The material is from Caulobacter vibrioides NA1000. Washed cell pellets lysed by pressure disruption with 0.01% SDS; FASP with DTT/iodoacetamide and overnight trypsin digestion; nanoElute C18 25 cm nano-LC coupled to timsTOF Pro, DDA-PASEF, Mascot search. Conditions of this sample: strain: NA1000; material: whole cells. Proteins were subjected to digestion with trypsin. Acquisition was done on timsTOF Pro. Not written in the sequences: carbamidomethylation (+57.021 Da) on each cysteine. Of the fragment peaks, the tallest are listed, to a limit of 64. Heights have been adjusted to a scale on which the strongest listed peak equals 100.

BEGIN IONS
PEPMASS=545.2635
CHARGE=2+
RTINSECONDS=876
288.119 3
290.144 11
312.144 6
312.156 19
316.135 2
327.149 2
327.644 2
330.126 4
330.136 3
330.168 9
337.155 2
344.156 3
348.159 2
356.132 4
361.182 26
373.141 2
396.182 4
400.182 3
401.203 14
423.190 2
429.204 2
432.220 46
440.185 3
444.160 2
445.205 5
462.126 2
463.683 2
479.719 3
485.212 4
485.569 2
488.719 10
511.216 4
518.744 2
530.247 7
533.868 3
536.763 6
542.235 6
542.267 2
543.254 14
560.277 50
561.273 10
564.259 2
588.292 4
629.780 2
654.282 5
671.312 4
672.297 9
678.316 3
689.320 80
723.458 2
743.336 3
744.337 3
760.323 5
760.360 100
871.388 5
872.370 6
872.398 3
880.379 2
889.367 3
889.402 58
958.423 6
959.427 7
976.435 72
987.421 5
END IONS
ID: LSEAEQAADR
Assignment confidence: 0.99
PTMs: none
Molecular formula: C43H72N14O19
Monoisotopic mass: 1088.5098 Da
Bonds covered: 8 of 9
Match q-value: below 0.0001
From protein: Transcription-repair-coupling factor (mfd, A0A0H3C9F5)
Measured neutral mass: 1088.512 Da
Residues the ladder does not order: D9-R10
Ion assignments: 288.12 = internal-SEA | 290.14 = y(2) | 312.16 = b(3)-18 | 330.17 = b(3) | 344.16 = y(3)-17 | 361.18 = y(3) | 400.18 = internal-AEQA | 401.20 = b(4) | 432.22 = y(4) | 445.21 = y(8)^2 | 479.72 = y(9)-18^2 | 488.72 = y(9)^2 | 530.25 = b(5) | 542.27 = y(5)-18 | 543.25 = y(5)-17 | 560.28 = y(5) | 671.31 = y(6)-18 | 672.30 = y(6)-17 | 689.32 = y(6) | 743.34 = y(7)-17 | 760.36 = y(7) | 871.39 = y(8)-18 | 872.37 = y(8)-17 | 872.40 = y(8)-18 M+1 | 889.40 = y(8) | 958.42 = y(9)-18 | 959.43 = y(9)-18 M+1 | 976.44 = y(9)